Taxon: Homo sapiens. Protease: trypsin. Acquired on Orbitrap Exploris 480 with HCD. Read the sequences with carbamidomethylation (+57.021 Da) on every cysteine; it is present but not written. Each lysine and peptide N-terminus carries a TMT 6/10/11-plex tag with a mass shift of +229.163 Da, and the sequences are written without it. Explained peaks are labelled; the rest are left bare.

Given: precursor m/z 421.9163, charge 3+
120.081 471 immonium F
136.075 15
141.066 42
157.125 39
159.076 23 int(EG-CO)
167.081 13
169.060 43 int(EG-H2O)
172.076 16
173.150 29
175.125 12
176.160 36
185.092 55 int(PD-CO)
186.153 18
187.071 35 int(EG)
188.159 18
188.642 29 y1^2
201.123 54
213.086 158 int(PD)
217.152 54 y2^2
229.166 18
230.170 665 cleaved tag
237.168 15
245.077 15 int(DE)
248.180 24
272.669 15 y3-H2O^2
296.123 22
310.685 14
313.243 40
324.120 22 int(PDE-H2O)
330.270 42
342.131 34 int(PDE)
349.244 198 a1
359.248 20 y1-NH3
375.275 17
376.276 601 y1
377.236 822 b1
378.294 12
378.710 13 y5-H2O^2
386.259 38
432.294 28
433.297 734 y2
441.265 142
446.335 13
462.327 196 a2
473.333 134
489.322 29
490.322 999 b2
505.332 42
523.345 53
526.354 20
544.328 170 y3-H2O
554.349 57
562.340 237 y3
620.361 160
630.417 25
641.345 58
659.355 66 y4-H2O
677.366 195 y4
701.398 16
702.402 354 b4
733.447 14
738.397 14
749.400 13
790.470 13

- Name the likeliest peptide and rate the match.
  * FLPDEGK (secure, 99%)

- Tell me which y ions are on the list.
  y1, y2, y3 and y4.

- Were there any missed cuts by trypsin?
  Zero missed sites.

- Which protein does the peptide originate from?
  Alpha-1-antitrypsin (SERPINA1, P01009), residues 277 to 283.